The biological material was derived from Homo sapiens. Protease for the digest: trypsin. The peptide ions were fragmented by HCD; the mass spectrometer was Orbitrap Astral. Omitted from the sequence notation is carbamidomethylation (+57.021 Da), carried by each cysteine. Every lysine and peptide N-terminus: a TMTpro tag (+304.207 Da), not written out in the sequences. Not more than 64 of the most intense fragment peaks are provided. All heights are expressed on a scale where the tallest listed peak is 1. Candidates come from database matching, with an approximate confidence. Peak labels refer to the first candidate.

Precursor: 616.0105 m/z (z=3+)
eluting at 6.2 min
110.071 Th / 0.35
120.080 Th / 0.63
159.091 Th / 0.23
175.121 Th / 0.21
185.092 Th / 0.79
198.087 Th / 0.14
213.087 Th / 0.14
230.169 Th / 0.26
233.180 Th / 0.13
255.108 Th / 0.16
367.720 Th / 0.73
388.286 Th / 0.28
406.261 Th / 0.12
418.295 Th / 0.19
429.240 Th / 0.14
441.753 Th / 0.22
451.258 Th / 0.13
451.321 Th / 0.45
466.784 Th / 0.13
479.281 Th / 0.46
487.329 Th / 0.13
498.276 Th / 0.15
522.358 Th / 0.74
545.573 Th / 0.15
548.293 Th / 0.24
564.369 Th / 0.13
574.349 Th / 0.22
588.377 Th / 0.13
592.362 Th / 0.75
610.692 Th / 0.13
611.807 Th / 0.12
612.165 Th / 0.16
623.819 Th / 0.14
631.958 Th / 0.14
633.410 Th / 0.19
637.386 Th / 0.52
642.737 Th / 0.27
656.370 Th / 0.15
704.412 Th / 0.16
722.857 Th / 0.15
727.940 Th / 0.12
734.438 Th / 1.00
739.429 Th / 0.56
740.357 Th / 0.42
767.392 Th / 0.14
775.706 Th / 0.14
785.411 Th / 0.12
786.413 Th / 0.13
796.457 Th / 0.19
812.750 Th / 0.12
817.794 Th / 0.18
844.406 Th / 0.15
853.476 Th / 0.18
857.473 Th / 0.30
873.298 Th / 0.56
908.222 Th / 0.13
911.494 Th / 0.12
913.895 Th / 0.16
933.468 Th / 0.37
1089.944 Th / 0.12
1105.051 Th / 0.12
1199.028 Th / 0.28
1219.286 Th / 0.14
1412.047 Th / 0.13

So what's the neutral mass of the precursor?
1845.010 Da. Working: subtract the proton mass 1.00728 from the m/z, then multiply by 3.

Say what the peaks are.
451.321 y1 | 522.358 y2 | 637.386 y3 | 734.438 y4 | 367.720 y4++ | 479.281 b2 | 592.362 b3 | 739.429 b4 | 796.457 b5 | 853.476 b6 | 574.349 b3-H2O | 564.369 a3 | 120.080 imm F

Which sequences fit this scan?
SSLFGGGTTPDAK
Posterior probability: 99%

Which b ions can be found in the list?
b2, b3, b4, b5 and b6.